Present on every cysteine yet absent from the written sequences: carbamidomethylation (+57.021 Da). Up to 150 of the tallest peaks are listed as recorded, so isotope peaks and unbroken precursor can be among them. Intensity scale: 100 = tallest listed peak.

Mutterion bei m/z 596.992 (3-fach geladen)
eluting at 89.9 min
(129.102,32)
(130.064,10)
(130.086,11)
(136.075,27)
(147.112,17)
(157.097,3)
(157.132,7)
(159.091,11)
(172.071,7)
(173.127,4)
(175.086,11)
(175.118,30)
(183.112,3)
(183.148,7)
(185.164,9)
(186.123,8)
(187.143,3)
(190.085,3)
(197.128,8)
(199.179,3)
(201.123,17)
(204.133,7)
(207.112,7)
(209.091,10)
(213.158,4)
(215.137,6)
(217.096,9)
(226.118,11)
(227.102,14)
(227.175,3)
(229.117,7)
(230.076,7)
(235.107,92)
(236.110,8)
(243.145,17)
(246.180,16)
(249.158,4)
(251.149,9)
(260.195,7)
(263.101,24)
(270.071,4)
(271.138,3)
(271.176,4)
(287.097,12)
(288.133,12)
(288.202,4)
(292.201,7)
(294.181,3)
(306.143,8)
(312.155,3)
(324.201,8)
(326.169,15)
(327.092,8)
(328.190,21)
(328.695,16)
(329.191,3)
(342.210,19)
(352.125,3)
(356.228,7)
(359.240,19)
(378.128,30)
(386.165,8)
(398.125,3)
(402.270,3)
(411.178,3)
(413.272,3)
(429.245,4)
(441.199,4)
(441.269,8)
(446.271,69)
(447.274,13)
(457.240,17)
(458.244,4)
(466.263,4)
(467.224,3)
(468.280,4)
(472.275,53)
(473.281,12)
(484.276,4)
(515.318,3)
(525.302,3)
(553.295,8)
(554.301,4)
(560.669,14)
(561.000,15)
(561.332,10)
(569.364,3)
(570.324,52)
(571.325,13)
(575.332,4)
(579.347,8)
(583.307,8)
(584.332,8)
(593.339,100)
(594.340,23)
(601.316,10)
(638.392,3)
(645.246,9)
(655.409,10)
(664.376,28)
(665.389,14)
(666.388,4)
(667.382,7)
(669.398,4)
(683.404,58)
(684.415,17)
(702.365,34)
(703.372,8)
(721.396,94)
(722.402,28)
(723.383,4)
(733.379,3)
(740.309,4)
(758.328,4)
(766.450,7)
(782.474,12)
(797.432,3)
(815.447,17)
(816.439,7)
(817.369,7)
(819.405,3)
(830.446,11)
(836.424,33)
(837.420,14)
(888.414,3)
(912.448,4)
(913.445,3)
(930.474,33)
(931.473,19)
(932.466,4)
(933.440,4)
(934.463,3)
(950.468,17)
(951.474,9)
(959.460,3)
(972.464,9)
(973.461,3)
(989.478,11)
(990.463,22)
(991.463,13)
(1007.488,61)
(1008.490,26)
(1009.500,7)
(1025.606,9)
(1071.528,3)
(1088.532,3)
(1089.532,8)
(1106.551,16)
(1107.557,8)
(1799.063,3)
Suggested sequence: NKVDLIVGNDGAFSAIR, 99%
Modifications: none
Matched intensity: 60%
Cleavages seen: 15 of 16
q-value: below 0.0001
Protein match: KMO (MEDL_57438, A0A8S3UJH0)
Location: 145-161
Precursor neutral mass: 1787.954 Da
Residues the ladder does not order: N1-K2
Assigned peaks:
m/z 593.339: y5
m/z 721.396: y7
m/z 235.107: FS internal
m/z 446.271: y4
m/z 1007.488: y10
m/z 683.404: b6
m/z 570.324: b5
m/z 836.424: y8
m/z 129.102: VG-CO internal
m/z 175.118: y1
m/z 722.402: y7 isotope
m/z 664.376: y6
m/z 1008.490: y10 isotope
m/z 594.340: y5 isotope
m/z 990.463: y10-NH3
m/z 342.210: b3
m/z 359.240: y3
m/z 457.240: b4
m/z 950.468: y9
m/z 243.145: b2
m/z 201.123: DL-CO internal
m/z 1106.551: y11
m/z 837.420: y8 isotope
m/z 447.274: y4 isotope
m/z 571.325: b5 isotope
m/z 991.463: y10-NH3 isotope
m/z 782.474: b7
m/z 288.133: AFS-H2O internal
m/z 287.097: GND internal
m/z 989.478: y10-H2O
m/z 226.118: b2-NH3
m/z 655.409: a6
m/z 601.316: y12-H2O++
m/z 185.164: IV-CO internal
m/z 217.096: FS-H2O internal
m/z 951.474: y9 isotope
m/z 386.165: VGND internal
m/z 236.110: FS internal isotope
m/z 1089.532: y11-NH3
m/z 441.269: VDLI internal
m/z 306.143: AFS internal
m/z 1107.557: y11 isotope
m/z 324.201: b3-H2O
m/z 553.295: b5-NH3
m/z 172.071: GN internal
m/z 207.112: FS-CO internal
m/z 230.076: ND internal
m/z 229.117: DL internal
m/z 1009.500: y10 2nd isotope
m/z 271.176: y2-NH3
m/z 288.202: y2
m/z 554.301: b5-NH3 isotope
m/z 933.440: y9-NH3
m/z 429.245: y4-NH3
m/z 458.244: b4 isotope
m/z 213.158: IV internal
m/z 575.332: y5-H2O
m/z 271.138: VGN internal
m/z 227.175: LI internal
m/z 199.179: LI-CO internal
m/z 157.097: VG internal
m/z 467.224: y9-NH3++

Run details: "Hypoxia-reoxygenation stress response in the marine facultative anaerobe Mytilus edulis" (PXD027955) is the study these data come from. The origin of the sample is Mytilus edulis. Recorded for this sample: material: digestive gland mitochondria; extract: phosphoprotein enrichment; treatment: normoxic control. Cleavage enzyme: trypsin. Which instrument? Q Exactive.